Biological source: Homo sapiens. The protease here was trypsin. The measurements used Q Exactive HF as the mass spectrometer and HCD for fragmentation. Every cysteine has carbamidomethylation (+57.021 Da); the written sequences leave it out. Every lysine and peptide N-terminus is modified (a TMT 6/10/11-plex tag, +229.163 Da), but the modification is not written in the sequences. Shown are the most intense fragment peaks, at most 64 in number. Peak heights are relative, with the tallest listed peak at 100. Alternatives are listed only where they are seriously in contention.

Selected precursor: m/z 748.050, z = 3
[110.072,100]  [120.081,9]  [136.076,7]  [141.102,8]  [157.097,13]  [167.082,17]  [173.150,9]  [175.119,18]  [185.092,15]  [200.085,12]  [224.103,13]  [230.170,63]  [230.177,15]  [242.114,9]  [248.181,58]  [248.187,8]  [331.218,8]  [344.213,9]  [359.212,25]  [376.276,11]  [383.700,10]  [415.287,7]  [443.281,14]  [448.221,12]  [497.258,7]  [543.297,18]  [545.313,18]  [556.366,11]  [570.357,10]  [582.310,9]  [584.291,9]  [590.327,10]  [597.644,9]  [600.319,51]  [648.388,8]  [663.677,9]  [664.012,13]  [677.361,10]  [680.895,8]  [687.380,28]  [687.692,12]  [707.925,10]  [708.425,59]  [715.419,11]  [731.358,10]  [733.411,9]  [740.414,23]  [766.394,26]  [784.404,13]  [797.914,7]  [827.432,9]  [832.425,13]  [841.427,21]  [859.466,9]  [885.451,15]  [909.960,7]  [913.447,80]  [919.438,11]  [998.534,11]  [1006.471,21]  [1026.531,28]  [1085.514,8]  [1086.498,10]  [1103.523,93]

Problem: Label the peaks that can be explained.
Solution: 175.119 y1 +R; 497.258 y4 +AHN; 584.291 y5 +S; 731.358 y6 +F; 919.438 y8 +ST; 1006.471 y9 +S; 1103.523 y10 +P; 359.212 b1 +E; 543.297 b3 +PS; 600.319 b4 +G; 784.404 b6 +PS; 913.447 b7 +E; 1026.531 b8 +L; 1085.514 y10-H2O; 1086.498 y10-NH3; 841.427 y16-H2O 2+; 582.310 b4-H2O; 766.394 b6-H2O; 331.218 a1; 885.451 a7; 998.534 a8; 157.097 internal-PS-CO; 167.082 internal-PS-H2O; 185.092 internal-PS; 224.103 internal-PSG-H2O; 242.114 internal-PSG; 110.072 H immonium; 120.081 F immonium; 230.170 cleaved tag

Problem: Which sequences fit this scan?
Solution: EPSGPSELIPSSTFSAHNR
Conf.: 99%
Other possibilities: none

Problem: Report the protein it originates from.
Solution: Protein LTV1 homolog (LTV1, Q96GA3), residues 74 to 92.

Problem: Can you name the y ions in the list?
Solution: y1, y4, y5, y6, y8, y9 and y10.